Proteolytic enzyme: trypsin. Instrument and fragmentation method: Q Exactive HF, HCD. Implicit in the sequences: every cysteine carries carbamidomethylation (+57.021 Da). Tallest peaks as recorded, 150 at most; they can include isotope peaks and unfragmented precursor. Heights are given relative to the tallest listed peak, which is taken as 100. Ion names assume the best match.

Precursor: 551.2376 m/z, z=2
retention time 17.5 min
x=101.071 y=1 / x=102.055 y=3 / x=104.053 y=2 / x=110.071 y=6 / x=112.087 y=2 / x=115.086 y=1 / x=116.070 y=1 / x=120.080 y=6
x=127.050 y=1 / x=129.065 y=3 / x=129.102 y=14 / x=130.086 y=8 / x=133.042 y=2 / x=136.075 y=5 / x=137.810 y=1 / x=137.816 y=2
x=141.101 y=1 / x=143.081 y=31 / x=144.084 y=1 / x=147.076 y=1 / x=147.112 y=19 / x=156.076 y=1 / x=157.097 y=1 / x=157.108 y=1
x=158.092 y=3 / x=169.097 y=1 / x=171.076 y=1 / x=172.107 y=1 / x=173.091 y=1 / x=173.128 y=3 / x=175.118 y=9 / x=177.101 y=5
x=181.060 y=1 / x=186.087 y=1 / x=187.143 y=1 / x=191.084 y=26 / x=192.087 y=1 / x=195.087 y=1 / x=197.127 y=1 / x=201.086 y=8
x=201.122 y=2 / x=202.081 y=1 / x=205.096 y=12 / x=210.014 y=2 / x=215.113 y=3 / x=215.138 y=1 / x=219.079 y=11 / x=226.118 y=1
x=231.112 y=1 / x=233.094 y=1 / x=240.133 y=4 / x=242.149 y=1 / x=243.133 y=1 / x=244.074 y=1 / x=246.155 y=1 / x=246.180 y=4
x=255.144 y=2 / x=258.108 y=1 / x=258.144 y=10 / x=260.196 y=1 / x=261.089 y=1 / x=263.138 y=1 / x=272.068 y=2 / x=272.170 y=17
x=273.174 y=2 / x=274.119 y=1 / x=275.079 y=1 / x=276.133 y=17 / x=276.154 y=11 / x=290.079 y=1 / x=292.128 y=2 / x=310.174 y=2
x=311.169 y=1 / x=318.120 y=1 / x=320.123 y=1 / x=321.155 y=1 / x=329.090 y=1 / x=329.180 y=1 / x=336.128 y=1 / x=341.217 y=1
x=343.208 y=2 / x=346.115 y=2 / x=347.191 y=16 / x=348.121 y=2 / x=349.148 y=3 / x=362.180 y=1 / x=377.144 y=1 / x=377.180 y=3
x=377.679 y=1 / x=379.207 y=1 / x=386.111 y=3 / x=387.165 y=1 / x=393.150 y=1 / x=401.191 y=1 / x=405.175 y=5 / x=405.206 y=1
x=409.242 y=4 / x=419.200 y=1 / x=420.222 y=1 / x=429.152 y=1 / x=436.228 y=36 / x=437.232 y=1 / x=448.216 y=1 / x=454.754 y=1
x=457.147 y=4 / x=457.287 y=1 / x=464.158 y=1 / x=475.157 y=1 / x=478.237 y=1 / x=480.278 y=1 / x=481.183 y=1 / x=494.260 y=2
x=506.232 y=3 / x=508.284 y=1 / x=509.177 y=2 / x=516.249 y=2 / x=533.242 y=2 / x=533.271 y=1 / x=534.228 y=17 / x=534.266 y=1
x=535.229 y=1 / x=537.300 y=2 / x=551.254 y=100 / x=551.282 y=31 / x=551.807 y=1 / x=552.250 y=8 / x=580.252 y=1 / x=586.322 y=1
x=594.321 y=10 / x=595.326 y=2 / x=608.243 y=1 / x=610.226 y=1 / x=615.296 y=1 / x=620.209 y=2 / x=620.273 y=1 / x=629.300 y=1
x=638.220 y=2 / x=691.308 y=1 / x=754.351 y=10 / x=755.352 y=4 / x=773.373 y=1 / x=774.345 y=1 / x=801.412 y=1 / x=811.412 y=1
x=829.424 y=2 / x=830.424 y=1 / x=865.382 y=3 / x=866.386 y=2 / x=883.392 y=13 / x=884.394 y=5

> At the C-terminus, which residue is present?
K = lysine.

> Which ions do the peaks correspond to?
y1 +K (147.112), y2 +V (246.180), y3 +Y (409.242), y4 +A (480.278), y5 +G (537.300), y6 +G (594.321), y7 +C (754.351), y8 +E (883.392), b2 +SM (219.079), b3 +E (348.121), y1-H2O (129.102), y1-NH3 (130.086), y8-H2O (865.382), a2 (191.084), a3 (320.123), GGA internal (186.087), CGG internal (275.079), GAY internal (292.128), CGGA internal (346.115), GGAY internal (349.148), imm E (102.055), imm M (104.053), imm C(cam) (133.042), imm Y (136.075), a2 M+1 (192.087), y6 M+1 (595.326), y7 M+1 (755.352), y8-H2O M+1 (866.386), y8 M+1 (884.394)

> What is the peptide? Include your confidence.
SMECGGAYVK
Confidence in the match: 0.99

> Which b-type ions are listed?
b2 and b3.

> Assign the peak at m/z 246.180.
The ion observed at m/z 246.180 is y2. It represents the last 2 residues (VK), charge 1+.

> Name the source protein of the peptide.
Calnexin-like (LOC116292589, A0A6P8HHA9, Actinia tenebrosa), residues 173 to 182.